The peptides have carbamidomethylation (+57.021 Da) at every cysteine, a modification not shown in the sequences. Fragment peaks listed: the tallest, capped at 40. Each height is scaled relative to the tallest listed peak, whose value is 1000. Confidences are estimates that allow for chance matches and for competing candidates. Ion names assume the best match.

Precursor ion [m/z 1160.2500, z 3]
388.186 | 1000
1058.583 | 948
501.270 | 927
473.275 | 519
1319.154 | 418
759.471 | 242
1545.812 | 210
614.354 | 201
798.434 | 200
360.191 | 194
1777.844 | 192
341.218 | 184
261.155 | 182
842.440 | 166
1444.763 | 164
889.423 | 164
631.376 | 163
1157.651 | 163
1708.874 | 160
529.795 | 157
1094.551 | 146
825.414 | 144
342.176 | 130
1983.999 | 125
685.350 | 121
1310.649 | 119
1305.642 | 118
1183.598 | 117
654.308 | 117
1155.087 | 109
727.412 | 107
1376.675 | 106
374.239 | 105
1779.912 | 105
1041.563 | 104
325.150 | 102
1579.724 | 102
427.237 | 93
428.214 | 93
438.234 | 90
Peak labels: 261.155: y2, 341.218: int ILN, 342.176: int LNN, 360.191: a3, 374.239: y3, 388.186: b3, 428.214: int PSDK, 473.275: a4, 501.270: b4, 529.795: y10(2+), 614.354: b5, 631.376: y6, 759.471: y7, 825.414: b7-NH3, 842.440: b7, 1041.563: y10-NH3, 1058.583: y10, 1155.087: y22(2+), 1157.651: y11, 1183.598: y23(2+), 1310.649: y26-NH3(2+), 1319.154: y26(2+), 1444.763: y14, 1545.812: y15, 1708.874: y16, 1779.912: y17, 1983.999: y19
Possible sequences: {"(pyro)-QYLILNNPSSGPVEGFAYTGTEVPSDKGSIINK": "firm"}
Mods: cyclisation to pyroglutamate on the N-terminus; Molecular formula: C156H240N38O52; Matched intensity: 81%; Cleavages seen: 17 of 32; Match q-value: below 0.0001; Protein: Membrane protein, putative phage protein (VSAL_I1921, B6EGM6); Protein positions: 111-143; Precursor neutral mass: 3477.728 Da; Order not shown by the fragments: Q1-L3, P8-S10, P12-E14, G15-F16, G20-E22, P24-D26, G28-I30, N32-K33

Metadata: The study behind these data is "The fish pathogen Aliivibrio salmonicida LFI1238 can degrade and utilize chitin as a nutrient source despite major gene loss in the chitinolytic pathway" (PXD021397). The biological material was derived from Aliivibrio salmonicida LFI1238. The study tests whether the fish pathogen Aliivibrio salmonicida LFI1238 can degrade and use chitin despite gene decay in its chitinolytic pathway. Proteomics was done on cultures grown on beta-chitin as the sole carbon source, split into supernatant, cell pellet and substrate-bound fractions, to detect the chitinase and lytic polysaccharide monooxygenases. Conditions of this sample: strain: LFI1238; medium: minimal medium with 1% beta-chitin as sole carbon source; time: mid-exponential phase. Enzyme used for proteolysis: trypsin. Instrument: Q Exactive (fragmentation by HCD).